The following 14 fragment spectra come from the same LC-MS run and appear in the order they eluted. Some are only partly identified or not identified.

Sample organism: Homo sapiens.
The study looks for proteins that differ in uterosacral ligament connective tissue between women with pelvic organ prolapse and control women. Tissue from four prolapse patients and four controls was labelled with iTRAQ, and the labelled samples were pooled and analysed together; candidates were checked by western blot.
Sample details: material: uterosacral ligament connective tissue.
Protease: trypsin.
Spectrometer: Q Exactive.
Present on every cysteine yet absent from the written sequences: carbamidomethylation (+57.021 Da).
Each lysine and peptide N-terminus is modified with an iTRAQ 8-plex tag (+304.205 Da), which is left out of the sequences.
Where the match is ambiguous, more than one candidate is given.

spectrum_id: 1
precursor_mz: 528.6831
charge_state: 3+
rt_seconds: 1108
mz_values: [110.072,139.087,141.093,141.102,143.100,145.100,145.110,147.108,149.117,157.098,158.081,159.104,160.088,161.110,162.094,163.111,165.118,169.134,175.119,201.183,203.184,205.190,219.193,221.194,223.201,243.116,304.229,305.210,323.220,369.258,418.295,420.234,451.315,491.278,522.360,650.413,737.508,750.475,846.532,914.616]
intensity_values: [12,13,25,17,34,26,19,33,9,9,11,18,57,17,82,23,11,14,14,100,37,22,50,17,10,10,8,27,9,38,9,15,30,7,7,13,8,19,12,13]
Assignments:
369.258: b1 2+
451.315: y1
305.210: intact tag
650.413: y4
846.532: y6
737.508: b1
522.360: y2
Possible sequences:
  KPVGAAK via the M+1 peak: 65%

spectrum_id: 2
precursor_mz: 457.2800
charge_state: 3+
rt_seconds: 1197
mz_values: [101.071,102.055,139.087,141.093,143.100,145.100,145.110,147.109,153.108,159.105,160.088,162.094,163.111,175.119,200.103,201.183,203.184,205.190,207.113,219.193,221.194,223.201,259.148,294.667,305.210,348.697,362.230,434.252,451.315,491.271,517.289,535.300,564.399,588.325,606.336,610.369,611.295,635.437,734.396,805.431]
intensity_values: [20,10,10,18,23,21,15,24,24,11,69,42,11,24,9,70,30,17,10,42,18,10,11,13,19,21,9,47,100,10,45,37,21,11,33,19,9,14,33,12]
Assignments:
451.315: y1
434.252: b1
517.289: b2-H2O
535.300: b2
734.396: b4
606.336: b3
564.399: y2
101.071: Imm-Q
305.210: intact tag
635.437: y3
805.431: b5
588.325: b3-H2O
102.055: Imm-E
Possible sequences:
  ETAQALK via the M+1 peak: 90%
  ETAQAIK via the M+1 peak: 10%
These differ only by I and L, which have the same mass.
PTMs: only the fixed ones | Calculated mass: 1367.8234 Da | Bonds covered: 6 of 6

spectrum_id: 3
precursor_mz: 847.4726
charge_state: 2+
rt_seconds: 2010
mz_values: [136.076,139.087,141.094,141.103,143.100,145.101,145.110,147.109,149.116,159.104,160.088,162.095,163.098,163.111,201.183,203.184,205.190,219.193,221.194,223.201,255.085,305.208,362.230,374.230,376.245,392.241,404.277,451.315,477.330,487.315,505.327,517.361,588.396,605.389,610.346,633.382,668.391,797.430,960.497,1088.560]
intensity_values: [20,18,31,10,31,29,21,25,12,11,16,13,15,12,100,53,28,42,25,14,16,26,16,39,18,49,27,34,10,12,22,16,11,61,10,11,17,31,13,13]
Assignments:
605.389: y3
392.241: b1
451.315: y1
797.430: b4
505.327: b2
136.076: Imm-Y
668.391: b3
1088.560: b6
960.497: b5
487.315: b2-H2O
477.330: a2
Possible sequences:
  SIYEYQPGK via the M+1 peak: 99%
PTMs: only the fixed ones | Calculated mass: 1691.9344 Da | Bonds covered: 7 of 8

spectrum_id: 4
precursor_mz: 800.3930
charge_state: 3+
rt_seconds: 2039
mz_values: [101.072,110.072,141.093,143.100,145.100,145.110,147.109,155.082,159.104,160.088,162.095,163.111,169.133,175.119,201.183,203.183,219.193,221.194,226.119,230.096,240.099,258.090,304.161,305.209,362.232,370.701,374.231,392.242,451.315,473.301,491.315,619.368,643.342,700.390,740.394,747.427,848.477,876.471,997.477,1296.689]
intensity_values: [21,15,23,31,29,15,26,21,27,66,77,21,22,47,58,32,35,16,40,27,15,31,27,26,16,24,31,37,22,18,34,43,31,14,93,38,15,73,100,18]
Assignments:
997.477: y8
740.394: y6
876.471: b5
175.119: y1
619.368: b3
226.119: PQ internal
747.427: b4
392.242: b1
491.315: b2
258.090: PC internal
643.342: y5
230.096: PC-CO internal
304.161: y2
370.701: y6 2+
101.072: Imm-Q
473.301: b2-H2O
848.477: a5
Possible sequences:
  SVQQEPQN[Deamidated]GGAPCPPLEER via the M+1 peak: 75%
  SVQQEPQNGGAPCPPLEER via the M+2 peak: 10%
Deamidation and a 13C precursor both add about 1 Da.

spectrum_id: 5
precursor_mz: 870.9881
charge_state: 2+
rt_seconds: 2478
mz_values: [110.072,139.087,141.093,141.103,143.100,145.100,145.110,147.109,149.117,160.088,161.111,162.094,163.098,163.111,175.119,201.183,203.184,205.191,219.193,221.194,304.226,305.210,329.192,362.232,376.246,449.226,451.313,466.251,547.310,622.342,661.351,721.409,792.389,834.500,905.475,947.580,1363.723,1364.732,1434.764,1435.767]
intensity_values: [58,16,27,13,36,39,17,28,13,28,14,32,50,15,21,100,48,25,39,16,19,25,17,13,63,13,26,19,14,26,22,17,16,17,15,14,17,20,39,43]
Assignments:
376.246: b1
110.072: Imm-H
622.342: y6
305.210: intact tag
661.351: b4
175.119: y1
1364.732: y13 M+1
466.251: y4
721.409: y7
834.500: y8
1363.723: y13
329.192: y3
792.389: b5
905.475: b6
547.310: b3
947.580: y9
449.226: y4-NH3
Possible sequences:
  AGNNMLLVGVHGPR via the M+2 peak: 99%
PTMs: only the fixed ones | Calculated mass: 1737.9615 Da | Bonds covered: 10 of 13

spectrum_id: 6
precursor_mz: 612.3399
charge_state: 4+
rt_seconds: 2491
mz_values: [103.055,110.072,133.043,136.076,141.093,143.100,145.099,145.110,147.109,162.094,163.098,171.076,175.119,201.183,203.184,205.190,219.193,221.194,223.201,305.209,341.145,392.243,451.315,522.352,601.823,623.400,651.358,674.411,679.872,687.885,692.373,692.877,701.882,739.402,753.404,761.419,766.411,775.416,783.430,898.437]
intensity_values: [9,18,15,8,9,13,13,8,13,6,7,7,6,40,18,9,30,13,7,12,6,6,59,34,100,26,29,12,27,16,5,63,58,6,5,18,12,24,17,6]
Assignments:
601.823: b9 2+
692.877: b11-H2O 2+
451.315: y1
701.882: b11 2+
522.352: y2
651.358: b10 2+
679.872: y9 2+
623.400: y3
775.416: b12 2+
783.430: y4
133.043: Imm-C(cam)
766.411: y4-NH3
392.243: b1
341.145: PGAD internal
Possible sequences:
  SQSVRPGADVTFICTAK via the M+1 peak: 99%
PTMs: only the fixed ones | Calculated mass: 2444.3307 Da | Bonds covered: 10 of 16

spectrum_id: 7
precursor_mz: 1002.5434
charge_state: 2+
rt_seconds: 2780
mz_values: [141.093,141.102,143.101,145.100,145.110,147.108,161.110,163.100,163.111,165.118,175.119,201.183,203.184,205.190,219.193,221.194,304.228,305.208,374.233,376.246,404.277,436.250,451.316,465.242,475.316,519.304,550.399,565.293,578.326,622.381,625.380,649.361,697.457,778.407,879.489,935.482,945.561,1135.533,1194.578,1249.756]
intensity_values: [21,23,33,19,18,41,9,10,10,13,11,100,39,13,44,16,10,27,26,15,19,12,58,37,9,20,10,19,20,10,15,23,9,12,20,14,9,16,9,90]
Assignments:
451.316: y1
465.242: b1
649.361: b3
578.326: b2
1135.533: b8
778.407: b4
697.457: y3
Possible sequences:
  CLAENAGDVAFVK via the M+2 peak: 99%
PTMs: only the fixed ones | Calculated mass: 2001.0815 Da | Bonds covered: 7 of 12

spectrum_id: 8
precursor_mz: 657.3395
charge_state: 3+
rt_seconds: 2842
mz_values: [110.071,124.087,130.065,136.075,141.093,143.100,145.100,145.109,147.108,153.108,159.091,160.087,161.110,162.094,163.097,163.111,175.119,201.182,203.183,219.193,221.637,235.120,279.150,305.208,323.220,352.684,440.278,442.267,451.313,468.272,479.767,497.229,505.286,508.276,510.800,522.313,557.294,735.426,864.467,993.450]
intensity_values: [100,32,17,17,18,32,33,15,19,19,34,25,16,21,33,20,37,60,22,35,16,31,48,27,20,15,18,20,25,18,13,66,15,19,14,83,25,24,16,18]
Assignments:
110.071: Imm-H
522.313: y4
497.229: b6 2+
279.150: b2 2+
175.119: y1
305.208: intact tag
557.294: b2
735.426: y6
442.267: b1
993.450: b6
864.467: y7
221.637: b1 2+
352.684: b3 2+
505.286: y4-NH3
Possible sequences:
  HDFSSDLENVPHLR: 99%
PTMs: only the fixed ones | Calculated mass: 1968.9960 Da | Bonds covered: 8 of 13 | Cleavage: one end was not made by the enzyme

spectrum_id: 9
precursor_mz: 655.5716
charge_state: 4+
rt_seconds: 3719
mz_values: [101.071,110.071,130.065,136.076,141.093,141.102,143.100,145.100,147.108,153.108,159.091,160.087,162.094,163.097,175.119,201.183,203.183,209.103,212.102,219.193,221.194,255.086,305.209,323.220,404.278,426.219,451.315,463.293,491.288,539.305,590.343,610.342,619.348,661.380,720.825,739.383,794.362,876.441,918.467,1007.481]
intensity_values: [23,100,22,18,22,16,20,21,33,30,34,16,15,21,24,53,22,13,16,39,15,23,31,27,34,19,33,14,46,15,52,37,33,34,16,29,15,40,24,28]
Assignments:
110.071: Imm-H
491.288: b1
876.441: y7
610.342: y5
159.091: Imm-W
619.348: b2
739.383: y6
1007.481: y8
918.467: b5
175.119: y1
101.071: Imm-Q
426.219: y3
720.825: y12 2+
794.362: y13 2+
539.305: y4
463.293: a1
Possible sequences:
  WQQGNIFSCSVMHEALHNR via the M+1 peak: 99%
PTMs: only the fixed ones | Calculated mass: 2617.2585 Da | Bonds covered: 12 of 18

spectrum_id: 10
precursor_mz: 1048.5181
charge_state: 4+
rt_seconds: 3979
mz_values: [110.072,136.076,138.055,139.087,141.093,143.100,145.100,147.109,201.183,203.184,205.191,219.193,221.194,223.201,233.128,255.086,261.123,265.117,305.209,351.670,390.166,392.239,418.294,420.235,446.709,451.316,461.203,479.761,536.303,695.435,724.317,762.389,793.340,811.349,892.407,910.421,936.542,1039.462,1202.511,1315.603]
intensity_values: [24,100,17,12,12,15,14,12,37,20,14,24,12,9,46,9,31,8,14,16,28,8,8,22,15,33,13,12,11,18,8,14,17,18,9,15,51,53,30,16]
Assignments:
136.076: Imm-Y
1039.462: b7
936.542: y6
233.128: PY-CO internal
451.316: y1
261.123: PY internal
1202.511: b8
390.166: PYE internal
110.072: Imm-H
420.235: b1
695.435: y3
811.349: b5
793.340: b5-H2O
1315.603: b9
910.421: b6
305.209: intact tag
461.203: PYEA internal
536.303: a3
892.407: b6-H2O
724.317: b4
265.117: TY internal
392.239: a1
Possible sequences:
  DGSCSVEYIPYEAGTYSLNVTYGGHQVPGSPFK via the M+3 peak: 85%
  DGSCSVEYIPYEAGTYSLN[Deamidated]VTYGGHQVPGSPFK via the M+2 peak: 5%
Deamidation and a 13C precursor both add about 1 Da.
PTMs: only the fixed ones | Calculated mass: 4187.0407 Da | Bonds covered: 10 of 32

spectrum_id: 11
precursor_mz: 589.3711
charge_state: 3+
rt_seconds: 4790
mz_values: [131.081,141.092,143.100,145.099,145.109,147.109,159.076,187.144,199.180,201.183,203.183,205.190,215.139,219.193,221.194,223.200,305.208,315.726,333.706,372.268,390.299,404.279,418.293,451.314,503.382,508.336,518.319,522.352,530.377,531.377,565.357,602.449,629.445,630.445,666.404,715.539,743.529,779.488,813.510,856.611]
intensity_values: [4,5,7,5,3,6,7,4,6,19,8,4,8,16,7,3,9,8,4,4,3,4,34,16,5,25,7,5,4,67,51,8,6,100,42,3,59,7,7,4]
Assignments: none
Possible sequences: unassigned

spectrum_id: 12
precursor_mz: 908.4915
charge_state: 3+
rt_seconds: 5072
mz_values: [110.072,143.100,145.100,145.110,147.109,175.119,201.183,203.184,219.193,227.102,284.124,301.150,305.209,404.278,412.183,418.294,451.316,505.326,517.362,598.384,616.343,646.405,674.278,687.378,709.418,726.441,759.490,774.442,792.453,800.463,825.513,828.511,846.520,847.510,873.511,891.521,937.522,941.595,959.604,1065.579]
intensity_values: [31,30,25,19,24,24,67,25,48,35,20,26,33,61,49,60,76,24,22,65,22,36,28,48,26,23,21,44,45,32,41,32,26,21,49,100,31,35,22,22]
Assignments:
891.521: b5
451.316: y1
598.384: y2
418.294: b1
412.183: PEGQ internal
873.511: b5-H2O
792.453: b4
774.442: b4-H2O
825.513: y4
305.209: intact tag
674.278: PEGQFD internal
709.418: y3-NH3
505.326: b2
726.441: y3
284.124: PEG internal
Possible sequences:
  LSWTVPEGQFDSFVVQFK via the M+1 peak: 85%
PTMs: only the fixed ones | Calculated mass: 2721.4628 Da | Bonds covered: 8 of 17

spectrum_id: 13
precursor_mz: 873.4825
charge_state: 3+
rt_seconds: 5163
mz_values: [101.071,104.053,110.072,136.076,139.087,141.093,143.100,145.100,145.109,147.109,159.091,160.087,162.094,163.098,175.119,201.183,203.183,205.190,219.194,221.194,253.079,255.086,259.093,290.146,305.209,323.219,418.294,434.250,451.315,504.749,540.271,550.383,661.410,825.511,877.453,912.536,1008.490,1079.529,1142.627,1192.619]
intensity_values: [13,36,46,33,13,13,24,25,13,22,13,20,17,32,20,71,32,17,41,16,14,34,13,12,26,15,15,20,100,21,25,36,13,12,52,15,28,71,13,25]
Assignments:
451.315: y1
1079.529: b8
877.453: b6
104.053: Imm-M
550.383: y2
1008.490: b7
305.209: intact tag
1192.619: b9
434.250: b1
912.536: y5
1142.627: y7
101.071: Imm-Q
661.410: y3-NH3
825.511: y4
Possible sequences:
  EGTIGDMAILGITESFQVK via the M+1 peak: 99%
PTMs: only the fixed ones | Calculated mass: 2616.4294 Da | Bonds covered: 10 of 18

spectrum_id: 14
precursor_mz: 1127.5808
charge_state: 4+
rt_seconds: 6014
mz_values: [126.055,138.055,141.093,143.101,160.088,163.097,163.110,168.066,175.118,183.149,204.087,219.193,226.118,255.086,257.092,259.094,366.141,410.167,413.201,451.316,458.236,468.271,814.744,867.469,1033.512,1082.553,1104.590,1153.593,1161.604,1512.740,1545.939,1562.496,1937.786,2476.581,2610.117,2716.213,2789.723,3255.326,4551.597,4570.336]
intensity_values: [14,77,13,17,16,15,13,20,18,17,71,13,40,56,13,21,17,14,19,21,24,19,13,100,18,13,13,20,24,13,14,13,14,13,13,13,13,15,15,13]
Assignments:
867.469: y8
226.118: AGP internal
1161.604: b8
458.236: y4
1153.593: y11
468.271: b1
413.201: PLSD internal
175.118: y1
1082.553: y10
1512.740: b12-H2O
1104.590: b7
Possible sequences:
  YTLSYTAGPQGSPLSDPDVQITGNNIM[Oxidation]LVASQPALQGPER via the M+1 peak: 35%
  YTLSYTAGPQGSPLSDP[Oxidation]DVQITGNNIMLVASQPALQGPER via the M+1 peak: 5%
  YTLSYTAGPQGSP[Oxidation]LSDPDVQITGNNIMLVASQPALQGPER via the M+1 peak: 5%
Localization is not certain.